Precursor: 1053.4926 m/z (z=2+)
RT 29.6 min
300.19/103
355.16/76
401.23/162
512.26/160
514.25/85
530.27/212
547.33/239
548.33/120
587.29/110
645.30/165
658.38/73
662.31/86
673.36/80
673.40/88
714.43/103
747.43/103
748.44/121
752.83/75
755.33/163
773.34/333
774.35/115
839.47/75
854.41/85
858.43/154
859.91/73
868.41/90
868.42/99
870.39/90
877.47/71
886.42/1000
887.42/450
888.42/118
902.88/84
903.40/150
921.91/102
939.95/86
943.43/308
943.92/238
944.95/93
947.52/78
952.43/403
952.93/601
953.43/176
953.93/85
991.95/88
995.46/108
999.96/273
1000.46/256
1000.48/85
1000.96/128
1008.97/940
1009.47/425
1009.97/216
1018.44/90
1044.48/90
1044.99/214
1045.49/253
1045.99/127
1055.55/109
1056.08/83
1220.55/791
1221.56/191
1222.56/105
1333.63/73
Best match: ADLTEDQLPSC[Carbamidomethyl]ESLKDTIA
Estimated confidence: almost certain
Could also be: n/a
PTMs: carbamidomethylation on C11 | Chemical formula: C87H144N22O36S | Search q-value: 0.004 | Order not shown by the fragments: A1-L3, P9-E12, S13-L14, K15-T17, I18-A19
Assignments:
| m/z | ion |
|---|---|
| 300.19 | b3 |
| 401.23 | b4 |
| 512.26 | b5-H2O |
| 530.27 | b5 |
| 547.33 | y5 |
| 645.30 | b6 |
| 658.38 | y12-H2O++ |
| 747.43 | y7 |
| 755.33 | b7-H2O |
| 773.34 | b7 |
| 774.35 | b7 isotope |
| 858.43 | a8 or y8-H2O |
| 868.42 | b8-H2O |
| 886.42 | b8 |
| 887.42 | b8 isotope |
| 952.93 | b17++ |
| 1008.97 | b18++ or y18-H2O++ |
| 1044.48 | p-H2O++ |
| 1220.55 | y11 |
| 1221.56 | y11 isotope |
| 1333.63 | y12 |

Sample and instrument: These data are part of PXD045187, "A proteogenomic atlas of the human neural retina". The sample derives from Homo sapiens. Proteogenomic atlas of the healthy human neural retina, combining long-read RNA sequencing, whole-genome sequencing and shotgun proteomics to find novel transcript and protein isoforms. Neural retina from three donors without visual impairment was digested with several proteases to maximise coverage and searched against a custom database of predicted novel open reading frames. Retina homogenised, reduced/alkylated, in-solution digestion with trypsin, chymotrypsin or LysC+AspN; Evosep One C18 (30 samples/day), timsTOF Pro 2, positive mode dda-PASEF. Experimental condition: material: neural retina; clinical group: healthy (no visual impairment). The digest was prepared with chymotrypsin. Instrument = timsTOF Pro 2. Fragment tolerance: 0.5 m/z.